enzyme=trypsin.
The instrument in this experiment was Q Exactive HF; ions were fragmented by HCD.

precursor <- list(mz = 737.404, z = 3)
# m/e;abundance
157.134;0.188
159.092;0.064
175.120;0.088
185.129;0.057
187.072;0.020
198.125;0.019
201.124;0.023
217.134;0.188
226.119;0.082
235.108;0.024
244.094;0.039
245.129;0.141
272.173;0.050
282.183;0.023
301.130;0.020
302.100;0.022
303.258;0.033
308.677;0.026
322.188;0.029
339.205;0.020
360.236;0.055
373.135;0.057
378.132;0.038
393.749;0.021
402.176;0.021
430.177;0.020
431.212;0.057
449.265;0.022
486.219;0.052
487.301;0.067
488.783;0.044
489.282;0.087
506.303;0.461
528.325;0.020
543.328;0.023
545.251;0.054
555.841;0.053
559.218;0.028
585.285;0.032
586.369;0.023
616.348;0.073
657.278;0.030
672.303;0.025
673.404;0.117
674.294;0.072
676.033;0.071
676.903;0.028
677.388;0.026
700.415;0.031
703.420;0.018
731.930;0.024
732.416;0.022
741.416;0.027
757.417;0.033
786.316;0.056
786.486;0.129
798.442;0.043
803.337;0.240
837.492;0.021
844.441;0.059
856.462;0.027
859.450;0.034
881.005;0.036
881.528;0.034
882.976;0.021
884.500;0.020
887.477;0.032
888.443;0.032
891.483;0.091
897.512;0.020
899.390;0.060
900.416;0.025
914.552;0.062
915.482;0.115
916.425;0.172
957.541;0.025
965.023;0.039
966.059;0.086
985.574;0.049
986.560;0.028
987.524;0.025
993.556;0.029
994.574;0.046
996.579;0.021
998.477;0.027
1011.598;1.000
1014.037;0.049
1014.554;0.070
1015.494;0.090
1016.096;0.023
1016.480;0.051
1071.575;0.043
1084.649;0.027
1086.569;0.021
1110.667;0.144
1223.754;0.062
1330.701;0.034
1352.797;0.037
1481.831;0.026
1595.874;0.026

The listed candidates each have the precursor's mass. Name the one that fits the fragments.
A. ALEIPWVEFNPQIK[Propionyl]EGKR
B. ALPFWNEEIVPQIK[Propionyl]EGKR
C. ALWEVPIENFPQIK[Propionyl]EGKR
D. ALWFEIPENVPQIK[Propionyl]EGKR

Final answer: B, ALPFWNEEIVPQIK[Propionyl]EGKR.

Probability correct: 90%
Assigned peaks: 175.12 [y1], 360.24 [y3], 489.28 [y4], 673.40 [y5], 786.49 [y6], 393.75 [y6++], 914.55 [y7], 1011.60 [y8], 506.30 [y8++], 1110.67 [y9], 555.84 [y9++], 1223.75 [y10], 1352.80 [y11], 676.90 [y11++], 1481.83 [y12], 741.42 [y12++], 1595.87 [y13], 798.44 [y13++], 891.48 [y14++], 965.02 [y15++], 676.03 [y16+++], 185.13 [b2], 282.18 [b3], 897.51 [y7-NH3], 449.27 [y7-NH3++], 994.57 [y8-NH3], 732.42 [y12-H2O++], 882.98 [y14-NH3++], 157.13 [a2], 187.07 [internal EG], 198.13 [internal PQ-CO], 217.13 [internal PF-CO], 226.12 [internal PQ], 244.09 [internal NE], 245.13 [internal PF], 301.13 [internal WN], 339.21 [internal PQI], 373.14 [internal NEE], 430.18 [internal WNE], 431.21 [internal PFW], 486.22 [internal NEEI], 545.25 [internal PFWN], 559.22 [internal WNEE], 674.29 [internal PFWNE], 803.34 [internal PFWNEE], 159.09 [imm(W)]